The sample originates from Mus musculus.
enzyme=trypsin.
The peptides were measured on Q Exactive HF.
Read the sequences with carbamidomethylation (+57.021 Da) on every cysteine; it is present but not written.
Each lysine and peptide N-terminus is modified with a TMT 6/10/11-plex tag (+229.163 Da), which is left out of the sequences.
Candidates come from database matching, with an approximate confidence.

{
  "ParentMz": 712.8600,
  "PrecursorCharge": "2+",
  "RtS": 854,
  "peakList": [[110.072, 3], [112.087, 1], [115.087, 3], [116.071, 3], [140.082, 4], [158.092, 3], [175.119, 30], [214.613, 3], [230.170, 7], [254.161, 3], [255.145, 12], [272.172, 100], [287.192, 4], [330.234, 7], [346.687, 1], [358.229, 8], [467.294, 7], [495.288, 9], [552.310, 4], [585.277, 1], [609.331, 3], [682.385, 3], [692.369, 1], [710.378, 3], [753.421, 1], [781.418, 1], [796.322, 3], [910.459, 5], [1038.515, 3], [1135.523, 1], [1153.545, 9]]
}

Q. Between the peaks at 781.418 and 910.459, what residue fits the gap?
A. The step is 129.041; glutamate (E) has residue mass 129.043 and matches it.

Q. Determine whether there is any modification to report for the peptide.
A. Modifications to report: none.

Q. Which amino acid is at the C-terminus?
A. Arginine, written R.

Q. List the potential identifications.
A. GAHGGTAEQDPR [99%]

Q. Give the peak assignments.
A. 110.072 (immonium H); 112.087 (immonium R-NH3); 158.092 (y_1-NH3); 175.119 (y_1); 230.170 (intact tag); 254.161 (y_2-H2O); 255.145 (y_2-NH3); 272.172 (y_2); 287.192 (b_1); 330.234 (a_2); 346.687 (b_6-H2O²⁺); 358.229 (b_2); 467.294 (a_3); 495.288 (b_3); 552.310 (b_4); 609.331 (b_5); 682.385 (a_6); 692.369 (b_6-H2O); 710.378 (b_6); 753.421 (a_7); 781.418 (b_7); 910.459 (b_8); 1038.515 (b_9); 1135.523 (b_10-H2O); 1153.545 (b_10)

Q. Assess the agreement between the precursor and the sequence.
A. The mass error is +3.3 ppm, as the calculated m/z is 712.8576.

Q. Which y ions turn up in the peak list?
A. y1 and y2.

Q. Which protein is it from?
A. Band 4.1-like protein 2 (Epb41l2, O70318), residues 811 to 822.

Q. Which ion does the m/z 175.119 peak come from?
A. The peak at m/z 175.119 belongs to y_1, i.e. the last residue (R), charge 1+.